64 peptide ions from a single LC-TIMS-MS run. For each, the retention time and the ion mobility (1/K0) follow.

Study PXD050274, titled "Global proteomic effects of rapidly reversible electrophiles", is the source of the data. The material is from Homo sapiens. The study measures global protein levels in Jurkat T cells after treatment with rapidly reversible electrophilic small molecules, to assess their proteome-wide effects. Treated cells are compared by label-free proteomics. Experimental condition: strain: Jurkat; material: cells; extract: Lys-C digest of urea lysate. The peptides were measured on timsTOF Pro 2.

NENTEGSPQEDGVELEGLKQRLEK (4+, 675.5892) RT 30.1 min; 1/K0 = 0.890
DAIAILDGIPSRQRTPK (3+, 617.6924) RT 31.8 min; 1/K0 = 0.882
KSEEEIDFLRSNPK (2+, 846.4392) RT 25.3 min; 1/K0 = 1.090
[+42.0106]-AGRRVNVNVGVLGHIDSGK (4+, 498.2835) RT 28.8 min; 1/K0 = 0.833
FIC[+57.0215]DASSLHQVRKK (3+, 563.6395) RT 18.7 min; 1/K0 = 0.824
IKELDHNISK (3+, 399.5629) RT 16.3 min; 1/K0 = 0.727
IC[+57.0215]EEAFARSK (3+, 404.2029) RT 19.6 min; 1/K0 = 0.710
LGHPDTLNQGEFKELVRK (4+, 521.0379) RT 26.3 min; 1/K0 = 0.817
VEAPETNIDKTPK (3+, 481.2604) RT 19.6 min; 1/K0 = 0.818
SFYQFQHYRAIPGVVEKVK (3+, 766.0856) RT 30.2 min; 1/K0 = 1.023
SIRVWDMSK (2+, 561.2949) RT 27.4 min; 1/K0 = 0.895
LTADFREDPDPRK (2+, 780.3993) RT 21.4 min; 1/K0 = 1.020
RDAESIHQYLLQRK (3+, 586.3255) RT 22.3 min; 1/K0 = 0.855
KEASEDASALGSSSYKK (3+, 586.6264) RT 16.4 min; 1/K0 = 0.875
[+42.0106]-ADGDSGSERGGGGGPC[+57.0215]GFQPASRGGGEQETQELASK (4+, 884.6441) RT 24.6 min; 1/K0 = 1.069
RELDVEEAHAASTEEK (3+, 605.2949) RT 18.5 min; 1/K0 = 0.905
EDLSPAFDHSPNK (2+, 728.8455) RT 23.2 min; 1/K0 = 0.988
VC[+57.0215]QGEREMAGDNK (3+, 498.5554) RT 13.1 min; 1/K0 = 0.737
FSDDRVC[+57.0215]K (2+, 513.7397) RT 14.7 min; 1/K0 = 0.838
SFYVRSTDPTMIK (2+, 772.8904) RT 27.7 min; 1/K0 = 1.052
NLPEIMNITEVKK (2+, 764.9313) RT 34.1 min; 1/K0 = 1.049
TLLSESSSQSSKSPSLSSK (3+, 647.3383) RT 22.5 min; 1/K0 = 0.883
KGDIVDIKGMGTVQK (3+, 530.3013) RT 24.7 min; 1/K0 = 0.851
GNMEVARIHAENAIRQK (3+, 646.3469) RT 21.3 min; 1/K0 = 0.927
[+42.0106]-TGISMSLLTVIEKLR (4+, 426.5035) RT 31.2 min; 1/K0 = 0.761
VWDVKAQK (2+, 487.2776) RT 18.8 min; 1/K0 = 0.822
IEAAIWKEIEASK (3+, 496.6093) RT 34.2 min; 1/K0 = 0.802
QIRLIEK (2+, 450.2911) RT 17.0 min; 1/K0 = 0.825
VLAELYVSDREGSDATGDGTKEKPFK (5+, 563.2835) RT 26.8 min; 1/K0 = 0.869
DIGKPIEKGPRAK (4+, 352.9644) RT 14.4 min; 1/K0 = 0.720
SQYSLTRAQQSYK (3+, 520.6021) RT 20.5 min; 1/K0 = 0.791
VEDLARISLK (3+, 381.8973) RT 27.7 min; 1/K0 = 0.723
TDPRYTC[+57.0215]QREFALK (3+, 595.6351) RT 23.4 min; 1/K0 = 0.871
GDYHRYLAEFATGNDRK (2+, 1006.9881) RT 27.6 min; 1/K0 = 1.185
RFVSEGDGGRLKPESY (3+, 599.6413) RT 22.0 min; 1/K0 = 0.895
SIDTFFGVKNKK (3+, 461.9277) RT 26.4 min; 1/K0 = 0.749
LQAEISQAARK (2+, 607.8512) RT 18.0 min; 1/K0 = 0.924
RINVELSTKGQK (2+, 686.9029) RT 18.4 min; 1/K0 = 0.954
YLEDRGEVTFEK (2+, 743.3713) RT 24.7 min; 1/K0 = 1.020
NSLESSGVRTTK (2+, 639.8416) RT 15.2 min; 1/K0 = 0.933
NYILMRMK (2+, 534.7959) RT 27.2 min; 1/K0 = 0.898
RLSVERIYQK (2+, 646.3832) RT 20.7 min; 1/K0 = 0.965
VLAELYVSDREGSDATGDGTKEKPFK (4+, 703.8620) RT 26.8 min; 1/K0 = 0.965
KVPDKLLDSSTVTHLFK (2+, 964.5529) RT 32.5 min; 1/K0 = 1.170
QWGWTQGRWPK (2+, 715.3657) RT 31.4 min; 1/K0 = 1.006
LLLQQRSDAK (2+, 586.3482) RT 19.1 min; 1/K0 = 0.918
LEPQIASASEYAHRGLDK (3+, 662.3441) RT 26.5 min; 1/K0 = 0.910
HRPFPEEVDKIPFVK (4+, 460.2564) RT 30.4 min; 1/K0 = 0.831
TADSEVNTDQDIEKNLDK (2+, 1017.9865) RT 24.5 min; 1/K0 = 1.152
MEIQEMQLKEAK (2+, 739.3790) RT 26.2 min; 1/K0 = 1.040
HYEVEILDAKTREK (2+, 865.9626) RT 22.7 min; 1/K0 = 1.121
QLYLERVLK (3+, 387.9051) RT 30.8 min; 1/K0 = 0.706
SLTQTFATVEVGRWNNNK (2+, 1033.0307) RT 34.1 min; 1/K0 = 1.235
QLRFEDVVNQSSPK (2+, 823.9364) RT 28.4 min; 1/K0 = 1.070
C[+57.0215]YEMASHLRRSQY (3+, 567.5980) RT 20.9 min; 1/K0 = 0.848
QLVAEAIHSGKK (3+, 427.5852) RT 17.7 min; 1/K0 = 0.756
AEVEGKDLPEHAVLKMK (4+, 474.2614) RT 23.8 min; 1/K0 = 0.818
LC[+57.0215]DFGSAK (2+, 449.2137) RT 20.6 min; 1/K0 = 0.797
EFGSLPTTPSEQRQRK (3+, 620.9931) RT 21.9 min; 1/K0 = 0.849
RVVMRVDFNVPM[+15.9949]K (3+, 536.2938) RT 27.6 min; 1/K0 = 0.861
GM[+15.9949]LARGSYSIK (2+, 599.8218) RT 19.4 min; 1/K0 = 0.947
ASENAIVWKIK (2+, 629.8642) RT 28.6 min; 1/K0 = 0.989
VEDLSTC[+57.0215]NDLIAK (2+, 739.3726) RT 28.3 min; 1/K0 = 1.014
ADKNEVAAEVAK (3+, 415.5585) RT 17.1 min; 1/K0 = 0.791